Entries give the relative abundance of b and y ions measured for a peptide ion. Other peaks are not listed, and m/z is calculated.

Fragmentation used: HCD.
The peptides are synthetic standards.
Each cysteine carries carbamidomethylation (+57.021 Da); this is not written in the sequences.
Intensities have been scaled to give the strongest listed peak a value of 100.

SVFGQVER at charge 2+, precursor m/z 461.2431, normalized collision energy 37
175.119 100 y1
187.108 26 b2
304.162 10 y2
403.230 15 y3
531.289 9 y4
588.310 53 y5
618.325 3 b6
735.378 40 y6

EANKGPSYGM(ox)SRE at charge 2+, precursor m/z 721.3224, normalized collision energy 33
148.060 2 y1
201.087 5 b2
304.162 3 y2
315.130 13 b3
391.194 7 y3
443.225 3 b4
471.703 5 y8^2+
500.246 26 b5
538.229 2 y4
564.261 25 y10^2+
595.250 19 y5
621.283 10 y11^2+
647.796 3 b12^2+
656.801 16 y12^2+
758.314 8 y6
845.346 6 y7
942.399 53 y8
999.420 100 y9
1127.515 7 y10
1241.558 2 y11

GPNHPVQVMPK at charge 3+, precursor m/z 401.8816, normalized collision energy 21
147.113 6 y1
155.081 16 b2
203.595 2 b4^2+
237.641 4 y4^2+
244.166 58 y2
301.656 19 b6^2+
365.685 33 b7^2+
375.206 26 y3
399.731 51 y7^2+
406.183 18 b4
415.219 13 b8^2+
468.260 9 y8^2+
474.274 45 y4
480.740 3 b9^2+
503.236 4 b5
525.282 100 y9^2+
573.808 12 y10^2+
602.333 47 y5
701.401 4 y6
730.363 13 b7
798.454 22 y7
829.432 9 b8
960.472 2 b9

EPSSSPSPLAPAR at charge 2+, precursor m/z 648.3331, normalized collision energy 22
175.119 3 y1
312.695 3 y6^2+
343.209 57 y3
401.167 1 b4
404.737 20 y8^2+
414.246 17 y4
448.253 8 y9^2+
488.199 10 b5
491.769 1 y10^2+
535.285 5 y11^2+
583.812 5 y12^2+
624.383 31 y6
711.415 6 y7
808.468 100 y8
895.500 12 y9
953.457 4 b10
982.532 4 y10
1069.564 3 y11

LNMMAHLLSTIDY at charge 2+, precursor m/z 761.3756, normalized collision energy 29
182.081 51 y1
228.134 40 b2
297.108 100 y2
359.175 13 b3
406.201 2 b7^2+
410.192 10 y3
462.743 5 b8^2+
506.259 2 b9^2+
511.240 2 y4
556.783 3 b10^2+
561.252 2 b5
598.272 4 y5
670.839 6 b12^2+
698.311 18 b6
811.395 37 b7
824.440 1 y7
924.479 55 b8
961.499 2 y8
1011.511 18 b9
1032.536 3 y9
1112.559 17 b10
1163.577 3 y10
1225.643 9 b11
1294.617 5 y11
1340.670 18 b12
1408.660 2 y12

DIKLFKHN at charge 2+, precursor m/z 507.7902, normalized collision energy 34
133.061 24 y1
229.118 12 b2
270.120 84 y2
329.687 1 y5^2+
357.213 8 b3
393.735 100 y6^2+
398.215 18 y3
441.763 19 b7^2+
450.277 54 y7^2+
470.297 23 b4
545.283 37 y4
617.366 7 b5
658.367 52 y5
745.461 5 b6
786.462 27 y6
882.520 2 b7

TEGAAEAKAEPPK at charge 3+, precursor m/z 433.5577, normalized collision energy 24
231.098 18 b2
244.166 3 y2
288.119 1 b3
341.218 16 y3
370.719 5 y7^2+
435.240 2 y8^2+
470.759 7 y9^2+
506.277 4 y10^2+
534.788 100 y11^2+
541.298 4 y5
599.309 18 y12^2+
669.393 2 y6
740.430 3 y7
869.473 2 y8
940.510 1 y9

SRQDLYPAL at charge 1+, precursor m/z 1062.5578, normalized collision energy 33
244.140 8 b2
300.192 20 y3
372.199 6 b3
463.255 11 y4
487.226 100 b4
600.310 24 b5
763.373 28 b6
931.463 11 b8

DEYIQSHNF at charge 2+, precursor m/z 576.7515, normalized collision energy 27
166.086 5 y1
245.077 100 b2
280.129 4 y2
373.185 3 y6^2+
408.140 69 b3
417.188 18 y3
454.717 14 y7^2+
504.220 37 y4
521.224 8 b4
632.279 75 y5
649.283 1 b5
745.363 71 y6
873.374 2 b7
908.426 74 y7
987.417 5 b8

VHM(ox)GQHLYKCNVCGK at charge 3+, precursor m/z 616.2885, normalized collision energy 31
147.113 19 y1
204.134 27 y2
237.135 73 b2
353.658 19 b6^2+
364.165 27 y3
384.170 8 b3
410.200 19 b7^2+
433.205 12 y7^2+
514.736 12 y8^2+
569.250 8 b5
571.278 15 y9^2+
577.276 8 y5
639.808 12 y10^2+
706.309 12 b6
732.348 38 y12^2+
737.307 31 y6
805.865 100 y13^2+
819.393 8 b7
822.366 8 b13^2+
865.402 19 y7
1028.465 38 y8
1141.549 8 y9

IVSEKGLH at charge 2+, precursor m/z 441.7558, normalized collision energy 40
156.077 100 y1
213.160 15 b2
269.161 17 y2
326.182 49 y3
335.680 10 y6^2+
385.214 4 y7^2+
454.277 34 y4
583.320 10 y5
614.351 13 b6
670.352 58 y6
769.420 18 y7

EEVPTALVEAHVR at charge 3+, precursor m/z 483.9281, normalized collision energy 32
175.119 12 y1
206.127 7 y3^2+
241.645 10 y4^2+
259.092 73 b2
274.187 11 y2
306.167 3 y5^2+
355.701 15 y6^2+
358.161 5 b3
411.246 21 y3
412.243 22 y7^2+
447.761 26 y8^2+
482.283 47 y4
498.285 28 y9^2+
546.812 93 y10^2+
596.346 6 y11^2+
611.326 100 y5
627.298 3 b6
710.394 90 y6
823.478 44 y7
894.516 58 y8
995.563 38 y9
1092.616 2 y10

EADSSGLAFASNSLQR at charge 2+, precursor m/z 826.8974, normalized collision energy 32
175.119 14 y1
201.087 8 b2
303.178 9 y2
316.114 9 b3
403.146 4 b4
416.262 5 y3
490.178 2 b5
503.294 9 y4
547.199 8 b6
617.337 14 y5
660.284 8 b7
704.369 47 y6
731.321 5 b8
775.406 70 y7
878.389 1 b9
922.474 96 y8
993.511 100 y9
1106.595 19 y10
1163.617 37 y11
1250.649 19 y12
1337.681 9 y13
1452.708 4 y14